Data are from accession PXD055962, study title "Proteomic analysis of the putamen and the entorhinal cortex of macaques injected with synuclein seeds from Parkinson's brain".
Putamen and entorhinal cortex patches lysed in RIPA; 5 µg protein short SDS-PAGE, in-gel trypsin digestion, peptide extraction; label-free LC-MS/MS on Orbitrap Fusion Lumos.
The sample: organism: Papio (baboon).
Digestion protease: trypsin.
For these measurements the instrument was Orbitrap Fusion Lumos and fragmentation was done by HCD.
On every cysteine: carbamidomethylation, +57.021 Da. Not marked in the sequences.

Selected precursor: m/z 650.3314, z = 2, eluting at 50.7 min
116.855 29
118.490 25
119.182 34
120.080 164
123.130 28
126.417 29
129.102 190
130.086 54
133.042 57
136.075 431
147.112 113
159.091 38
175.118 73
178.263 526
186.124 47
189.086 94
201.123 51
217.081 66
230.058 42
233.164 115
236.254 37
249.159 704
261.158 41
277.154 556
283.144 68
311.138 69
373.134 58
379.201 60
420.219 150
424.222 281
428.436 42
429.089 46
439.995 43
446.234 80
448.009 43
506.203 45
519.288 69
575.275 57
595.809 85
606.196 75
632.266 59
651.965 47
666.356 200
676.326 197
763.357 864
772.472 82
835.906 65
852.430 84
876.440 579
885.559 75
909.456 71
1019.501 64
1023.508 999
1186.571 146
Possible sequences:
1) IYFLSTESSPR (0.99)
Mods: none
Elemental formula: C59H90N14O19
Precursor error: -1.9 ppm
Intensity explained: 68%
Cleavages seen: 8 of 10
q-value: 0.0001
Fragment ions: {"imm(F)": 120.080, "imm(Y)": 136.075, "y1": 175.118, "internal-ST": 189.086, "internal-LS": 201.123, "internal-ES": 217.081, "internal-FL-CO": 233.164, "a2": 249.159, "internal-FL": 261.158, "b2": 277.154, "internal-YF-CO": 283.144, "internal-YF": 311.138, "b3": 424.222, "y4": 446.234, "y5": 575.275, "y6": 676.326, "y7": 763.357, "y8": 876.440, "y9": 1023.508, "y10": 1186.571}